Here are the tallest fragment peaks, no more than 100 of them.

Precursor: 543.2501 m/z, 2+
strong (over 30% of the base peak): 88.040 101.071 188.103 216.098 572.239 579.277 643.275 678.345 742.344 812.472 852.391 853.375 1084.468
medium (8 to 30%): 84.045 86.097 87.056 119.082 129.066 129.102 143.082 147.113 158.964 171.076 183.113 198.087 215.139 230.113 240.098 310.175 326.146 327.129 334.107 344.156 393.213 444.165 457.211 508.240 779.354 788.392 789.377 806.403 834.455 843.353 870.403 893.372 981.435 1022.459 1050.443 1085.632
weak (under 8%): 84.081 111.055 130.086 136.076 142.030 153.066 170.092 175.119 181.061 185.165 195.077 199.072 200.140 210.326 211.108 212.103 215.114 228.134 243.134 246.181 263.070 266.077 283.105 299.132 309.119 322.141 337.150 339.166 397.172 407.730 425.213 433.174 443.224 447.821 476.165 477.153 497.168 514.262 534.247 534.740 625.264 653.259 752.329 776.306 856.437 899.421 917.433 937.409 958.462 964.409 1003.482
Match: NTQVADM(ox)YK
P(correct): 0.99
Modified residues: oxidation on M7; Precursor error: -0.2 ppm; Explained intensity: 64%; Bonds covered: 7 of 8; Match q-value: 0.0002; Taxon: Candidatus Nitrosocaldus; Order taken from the database: N1-T2
Peaks accounted for:
- 84.045: immonium Q-NH3
- 84.081: immonium K-NH3
- 87.056: a1
- 88.040: immonium D
- 101.071: immonium Q
- 129.102: y1-H2O
- 130.086: y1-NH3
- 136.076: immonium Y
- 147.113: y1
- 188.103: a2
- 198.087: b2-H2O
- 199.072: b2-NH3
- 200.140: QV-CO internal
- 212.103: TQ-H2O internal
- 216.098: b2
- 228.134: QV internal
- 230.113: TQ internal
- 263.070: DM(ox) internal
- 310.175: y2
- 322.141: y5^2
- 326.146: b3-H2O
- 327.129: b3-NH3
- 334.107: ADM(ox) internal
- 344.156: b3
- 393.213: y3-CH4SO
- 425.213: b4-H2O
- 433.174: VADM(ox) internal
- 443.224: b4
- 457.211: y3
- 497.168: ADM(ox)Y internal
- 508.240: y4-CH4SO
- 514.262: b5
- 534.247: p-H2O^2
- 534.740: p-NH3^2
- 572.239: y4
- 579.277: y5-CH4SO
- 625.264: y5-H2O
- 643.275: y5
- 678.345: y6-CH4SO
- 742.344: y6
- 806.403: y7-CH4SO
- 852.391: y7-H2O
- 853.375: y7-NH3
- 870.403: y7

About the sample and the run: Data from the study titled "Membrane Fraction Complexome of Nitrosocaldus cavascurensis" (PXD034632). Sample: Candidatus Nitrosocaldus cavascurensis. Recorded for this sample: material: cell membrane fraction; medium: freshwater medium with 1 mM ammonium chloride and 1 mM pyruvate; setting: bioreactor batch culture at 68 °C, pH 7.0; extract: n-dodecyl-beta-D-maltoside solubilized membrane proteins, blue-native PAGE gel bands. Enzyme: trypsin. The spectra were recorded on Q Exactive HF. The peak lists were processed by MaxQuant, which moves fragments of known charge to their 1+ m/z.